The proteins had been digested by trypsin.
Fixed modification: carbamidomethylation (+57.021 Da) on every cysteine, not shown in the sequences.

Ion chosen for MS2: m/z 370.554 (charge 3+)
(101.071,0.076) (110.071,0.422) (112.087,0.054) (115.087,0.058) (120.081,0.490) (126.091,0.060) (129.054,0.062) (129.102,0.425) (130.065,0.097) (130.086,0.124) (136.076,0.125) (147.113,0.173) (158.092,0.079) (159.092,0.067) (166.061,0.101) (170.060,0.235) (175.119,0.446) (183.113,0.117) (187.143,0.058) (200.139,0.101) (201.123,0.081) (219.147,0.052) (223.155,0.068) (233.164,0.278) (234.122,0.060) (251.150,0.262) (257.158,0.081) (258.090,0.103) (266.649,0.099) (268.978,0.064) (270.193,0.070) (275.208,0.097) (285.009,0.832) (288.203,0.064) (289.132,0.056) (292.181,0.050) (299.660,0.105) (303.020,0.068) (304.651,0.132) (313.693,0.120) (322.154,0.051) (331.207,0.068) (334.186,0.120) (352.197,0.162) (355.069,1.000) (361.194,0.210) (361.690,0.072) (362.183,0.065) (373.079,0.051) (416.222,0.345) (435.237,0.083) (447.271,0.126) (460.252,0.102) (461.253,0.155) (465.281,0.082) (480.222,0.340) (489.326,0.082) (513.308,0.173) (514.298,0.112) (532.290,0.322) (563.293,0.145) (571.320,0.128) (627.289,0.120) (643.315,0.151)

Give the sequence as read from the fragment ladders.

With m/z 370.554 and charge 3+, the precursor has a neutral mass of 1108.640 Da.

y ladder (C-terminus first), start = water + proton (19.018):
y1 147.113: +128.095 = K
y2 275.208: +128.095 = K
y3 435.237: +160.029 = C(+57.02)
y4 532.290: +97.053 = P
Last y ion to whole peptide (MH+): 577.36 = a gap, left open

The b series is read from the N-terminus and starts from a proton (1.007):
b2 251.150: +250.143 = a mass that would fit H + L/I
b3 352.197: +101.047 = T
b4 465.281: +113.084 = L/I

The complement of y 532.290 lies 113.08 from b 465.281: L/I

So far the sequence reads <gap 250.143>TLLPCKK, with masses in place of the unread parts. L stands for leucine or isoleucine, which have the same mass.

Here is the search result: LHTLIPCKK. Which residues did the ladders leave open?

LH weighs 250.143, for the gap of 250.143.
Calculated mass 1108.643 Da; observed 1108.640 Da.

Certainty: secure
Labelled peaks: H immonium 110.071, y1-H2O 129.102, y1-NH3 130.086, y1 147.113, a2 223.155, b2 251.150, y4(2+) 266.649, y2 275.208, b3-H2O 334.186, b3 352.197, y3 435.237, b4-H2O 447.271, b4 465.281, y4 532.290